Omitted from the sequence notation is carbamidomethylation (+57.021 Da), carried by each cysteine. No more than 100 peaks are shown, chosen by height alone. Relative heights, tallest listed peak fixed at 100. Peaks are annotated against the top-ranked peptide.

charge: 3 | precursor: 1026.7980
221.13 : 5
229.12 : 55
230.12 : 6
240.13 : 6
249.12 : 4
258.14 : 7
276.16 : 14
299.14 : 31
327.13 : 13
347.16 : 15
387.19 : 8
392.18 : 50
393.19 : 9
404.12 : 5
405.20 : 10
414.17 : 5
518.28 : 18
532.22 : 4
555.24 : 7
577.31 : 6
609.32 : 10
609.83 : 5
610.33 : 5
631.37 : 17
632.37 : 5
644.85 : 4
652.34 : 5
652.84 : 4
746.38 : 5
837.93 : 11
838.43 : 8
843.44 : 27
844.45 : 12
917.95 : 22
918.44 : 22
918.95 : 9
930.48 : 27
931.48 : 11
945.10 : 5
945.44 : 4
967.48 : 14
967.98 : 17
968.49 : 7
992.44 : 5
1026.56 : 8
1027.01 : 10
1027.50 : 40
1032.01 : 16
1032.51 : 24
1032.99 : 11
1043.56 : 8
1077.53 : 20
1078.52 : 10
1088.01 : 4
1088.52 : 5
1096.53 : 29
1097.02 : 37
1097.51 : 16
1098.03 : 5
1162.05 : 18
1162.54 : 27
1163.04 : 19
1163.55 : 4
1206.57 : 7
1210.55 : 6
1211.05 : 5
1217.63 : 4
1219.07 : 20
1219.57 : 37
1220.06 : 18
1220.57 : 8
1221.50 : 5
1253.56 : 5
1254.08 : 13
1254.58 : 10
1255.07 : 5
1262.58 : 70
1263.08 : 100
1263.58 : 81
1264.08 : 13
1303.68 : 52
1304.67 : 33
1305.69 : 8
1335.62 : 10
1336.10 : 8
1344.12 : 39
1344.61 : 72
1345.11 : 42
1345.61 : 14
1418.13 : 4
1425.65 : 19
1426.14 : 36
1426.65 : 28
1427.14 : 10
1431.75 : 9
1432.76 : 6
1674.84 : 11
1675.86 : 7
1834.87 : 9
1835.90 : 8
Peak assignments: 276.16 (y2 +EK) | 405.20 (y3 +E) | 518.28 (y4 +L) | 631.37 (y5 +I) | 746.38 (y6 +D) | 843.44 (y7 +P) | 930.48 (y8 +S) | 1043.56 (y9 +L) | 1303.68 (y11 +PY) | 652.34 (y11^2) | 1431.75 (y12 +K) | 1674.84 (y15 +GGE) | 837.93 (y15^2) | 1834.87 (y16 +C) | 917.95 (y16^2) | 967.48 (y17^2 +V) | 1032.01 (y18^2 +E) | 1096.53 (y19^2 +E) | 1162.05 (y20^2 +M) | 1219.07 (y21^2 +N) | 1262.58 (y22^2 +S) | 1344.12 (y23^2 +Y) | 1425.65 (y24^2 +Y) | 229.12 (b2 +DI) | 392.18 (b3 +Y) | 555.24 (b4 +Y) | 258.14 (y2-H2O) | 387.19 (y3-H2O) | 1210.55 (y21-NH3^2) | 1253.56 (y22-H2O^2) | 1254.08 (y22-NH3^2) | 299.14 (int. YY-CO) | 327.13 (int. YY) | 404.12 (int. CGGE) | 414.17 (int. YYS) | 230.12 (b2 isotope) | 393.19 (b3 isotope) | 652.84 (y11^2 isotope) | 838.43 (y15^2 isotope) | 844.45 (y7 isotope) | 918.44 (y16^2 isotope) | 918.95 (y16^2 2nd isotope) | 931.48 (y8 isotope) | 967.98 (y17^2 isotope) | 968.49 (y17^2 2nd isotope) | 1032.51 (y18^2 isotope) | 1162.54 (y20^2 isotope) | 1163.04 (y20^2 2nd isotope) | 1163.55 (y20^2 3rd isotope) | 1211.05 (y21-NH3^2 isotope) | 1219.57 (y21^2 isotope) | 1220.06 (y21^2 2nd isotope) | 1220.57 (y21^2 3rd isotope) | 1254.58 (y22-NH3^2 isotope) | 1255.07 (y22-NH3^2 2nd isotope) | 1263.08 (y22^2 isotope) | 1263.58 (y22^2 2nd isotope) | 1264.08 (y22^2 3rd isotope) | 1304.67 (y11 isotope) | 1344.61 (y23^2 isotope) | 1345.11 (y23^2 2nd isotope) | 1345.61 (y23^2 3rd isotope) | 1426.14 (y24^2 isotope) | 1426.65 (y24^2 2nd isotope) | 1427.14 (y24^2 3rd isotope) | 1432.76 (y12 isotope) | 1675.86 (y15 isotope)
Shortlist:
- DIYYSNMEEVCGGEKPYLSPDILEEK [very high]
PTMs: only the fixed ones
Formula: C135H204N30O48S2
Explained intensity: 82%
Bonds covered: 20 of 25
Protein: Atlastin GTPase 3 (Atl3, A0A8C2QK54)
Residues: 360-385
Precursor neutral mass: 3077.372 Da
Residues whose order the peaks leave open: D1-I2, G12-E14, P16-Y17, E25-K26

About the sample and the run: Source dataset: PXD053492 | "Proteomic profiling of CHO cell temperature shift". The material is from Cricetulus griseus. The sample: strain: CHO-K1 (monoclonal antibody producing); material: cells; medium: SFM-II; treatment: temperature shift to 31 °C. The enzyme used for digestion was trypsin. Measured on Orbitrap Eclipse (HCD).